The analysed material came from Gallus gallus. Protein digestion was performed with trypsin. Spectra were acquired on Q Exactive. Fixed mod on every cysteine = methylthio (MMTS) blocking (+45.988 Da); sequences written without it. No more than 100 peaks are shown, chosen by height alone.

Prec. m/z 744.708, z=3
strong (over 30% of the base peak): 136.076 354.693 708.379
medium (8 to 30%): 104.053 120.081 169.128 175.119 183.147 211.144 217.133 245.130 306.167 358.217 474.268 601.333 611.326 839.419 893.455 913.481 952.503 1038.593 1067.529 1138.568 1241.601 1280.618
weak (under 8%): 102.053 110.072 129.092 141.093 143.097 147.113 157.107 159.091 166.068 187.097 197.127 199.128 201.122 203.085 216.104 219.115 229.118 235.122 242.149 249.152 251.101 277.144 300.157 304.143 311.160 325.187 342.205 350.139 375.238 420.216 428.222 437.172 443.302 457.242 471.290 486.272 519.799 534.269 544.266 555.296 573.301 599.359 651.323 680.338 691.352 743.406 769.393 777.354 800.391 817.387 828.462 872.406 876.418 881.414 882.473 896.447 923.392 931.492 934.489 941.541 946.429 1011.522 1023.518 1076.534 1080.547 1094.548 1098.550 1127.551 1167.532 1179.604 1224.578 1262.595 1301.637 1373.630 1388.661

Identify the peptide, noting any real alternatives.
- IPFLQSGTSYADLMPHDLAR | very strong

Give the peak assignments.
104.053 is immonium M, 110.072 is immonium H, 120.081 is immonium F, 136.076 is immonium Y, 157.107 is y1-H2O, 175.119 is y1, 183.147 is a2, 201.122 is internal-DL-CO, 211.144 is b2, 217.133 is internal-PF-CO, 229.118 is internal-DL, 242.149 is internal-LQ, 245.130 is internal-PF, 251.101 is internal-SY, 300.157 is internal-ADL, 306.167 is y5^2, 354.693 is y6^2, 358.217 is b3, 420.216 is y7^2, 457.242 is y4-NH3, 474.268 is y4, 486.272 is internal-PFLQ, 534.269 is y9^2, 573.301 is internal-PFLQS, 599.359 is b5, 611.326 is y5, 651.323 is y11^2, 691.352 is y6-NH3, 708.379 is y6, 817.387 is y15^2, 839.419 is y7, 872.406 is y16-H2O^2, 881.414 is y16^2, 913.481 is b9-H2O, 931.492 is b9, 934.489 is y8-H2O, 952.503 is y8, 1067.529 is y9, 1076.534 is b10-H2O, 1094.548 is b10, 1138.568 is y10, 1262.595 is b12-H2O, 1280.618 is b12, 1301.637 is y11, 1388.661 is y12